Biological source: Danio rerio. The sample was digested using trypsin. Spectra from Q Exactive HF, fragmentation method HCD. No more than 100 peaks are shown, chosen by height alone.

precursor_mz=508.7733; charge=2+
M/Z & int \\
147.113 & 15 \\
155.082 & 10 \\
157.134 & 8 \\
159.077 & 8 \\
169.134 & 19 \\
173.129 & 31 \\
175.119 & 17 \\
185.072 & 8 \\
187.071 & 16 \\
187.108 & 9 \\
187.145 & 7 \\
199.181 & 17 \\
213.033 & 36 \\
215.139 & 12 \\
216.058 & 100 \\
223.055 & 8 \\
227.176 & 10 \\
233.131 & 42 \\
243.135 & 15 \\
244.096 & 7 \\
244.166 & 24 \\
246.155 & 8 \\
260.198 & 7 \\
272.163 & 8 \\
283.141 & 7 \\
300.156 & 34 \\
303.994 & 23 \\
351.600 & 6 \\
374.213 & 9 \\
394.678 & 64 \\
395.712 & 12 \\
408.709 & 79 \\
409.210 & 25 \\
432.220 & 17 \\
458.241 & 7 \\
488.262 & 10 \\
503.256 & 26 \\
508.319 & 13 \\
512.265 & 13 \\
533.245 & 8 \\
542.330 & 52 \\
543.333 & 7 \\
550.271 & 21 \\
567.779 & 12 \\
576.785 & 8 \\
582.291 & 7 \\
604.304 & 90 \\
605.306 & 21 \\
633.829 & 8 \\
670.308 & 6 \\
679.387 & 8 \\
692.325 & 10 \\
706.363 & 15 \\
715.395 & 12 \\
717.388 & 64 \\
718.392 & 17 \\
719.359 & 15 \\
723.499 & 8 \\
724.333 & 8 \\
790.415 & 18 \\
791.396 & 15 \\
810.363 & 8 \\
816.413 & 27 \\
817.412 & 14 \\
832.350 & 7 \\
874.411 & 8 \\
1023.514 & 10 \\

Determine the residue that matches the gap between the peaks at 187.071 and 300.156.
The interval measures 113.085 and matches leucine or isoleucine (L/I), residue mass 113.084.

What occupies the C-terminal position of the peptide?
It is arginine (R).

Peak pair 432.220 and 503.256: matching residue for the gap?
Subtraction gives 71.036, which matches the residue mass of alanine (A) (71.037).

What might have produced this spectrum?
DAIITAGEAR
Probability correct: 99%
Not ruled out: none

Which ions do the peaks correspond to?
604.304: y6, 717.388: y7, 300.156: b3, 503.256: y5, 605.306: y6 13C, 718.392: y7 13C, 432.220: y4, 175.119: y1, 187.071: b2, 272.163: a3, 159.077: a2, 246.155: y2

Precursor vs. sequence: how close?
The calculated m/z comes out at 508.7722, for an error of +2.2 ppm.